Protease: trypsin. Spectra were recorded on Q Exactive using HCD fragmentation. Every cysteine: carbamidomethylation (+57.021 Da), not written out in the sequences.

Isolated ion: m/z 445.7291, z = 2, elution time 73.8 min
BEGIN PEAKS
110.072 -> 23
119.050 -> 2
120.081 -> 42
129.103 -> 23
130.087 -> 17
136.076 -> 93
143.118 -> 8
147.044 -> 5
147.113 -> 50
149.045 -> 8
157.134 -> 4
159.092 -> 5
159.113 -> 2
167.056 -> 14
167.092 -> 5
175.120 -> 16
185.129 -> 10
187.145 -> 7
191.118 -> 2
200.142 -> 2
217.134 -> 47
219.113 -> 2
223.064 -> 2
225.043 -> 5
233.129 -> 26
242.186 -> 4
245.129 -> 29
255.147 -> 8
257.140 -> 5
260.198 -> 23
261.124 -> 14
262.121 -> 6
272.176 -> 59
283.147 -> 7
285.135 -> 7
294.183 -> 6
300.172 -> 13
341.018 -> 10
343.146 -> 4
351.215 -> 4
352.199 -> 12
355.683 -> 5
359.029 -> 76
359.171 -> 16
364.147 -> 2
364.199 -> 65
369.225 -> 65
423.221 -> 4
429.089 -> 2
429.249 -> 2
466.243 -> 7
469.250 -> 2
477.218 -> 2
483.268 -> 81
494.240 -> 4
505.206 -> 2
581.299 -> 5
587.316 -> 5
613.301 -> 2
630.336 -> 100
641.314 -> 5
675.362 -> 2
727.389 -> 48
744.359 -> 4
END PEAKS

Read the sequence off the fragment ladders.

The precursor's neutral mass is 889.444 Da, given m/z 445.7291 and charge 2+.

y series (read from the C-terminus; start 19.018, water plus a proton):
y1 175.120: +156.102 = R
y2 272.176: +97.056 = P
y3 369.225: +97.049 = P
y4 483.268: +114.043 = N
y5 630.336: +147.068 = F
y6 727.389: +97.053 = P
MH+ exceeds the last y ion by 163.06, corresponding to Y

The matching sequence is YPFNPPR, which has a calculated mass of 889.445 Da.

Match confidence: 99%
Annotation: y(1)+ (175.120); y(2)+ (272.176); y(3)+ (369.225); y(4)+ (483.268); y(5)+ (630.336); y(6)+ (727.389); y(6)++ (364.199); b(2)+ (261.124); y(2)-NH3+ (255.147); y(3)-H2O+ (351.215); y(3)-NH3+ (352.199); y(4)-NH3+ (466.243); y(6)-NH3++ (355.683); b(4)-NH3+ (505.206); a(2)+ (233.129); PF-CO internal (217.134); PF internal (245.129); FN internal (262.121); PFN internal (359.171); imm F (120.081); imm Y (136.076)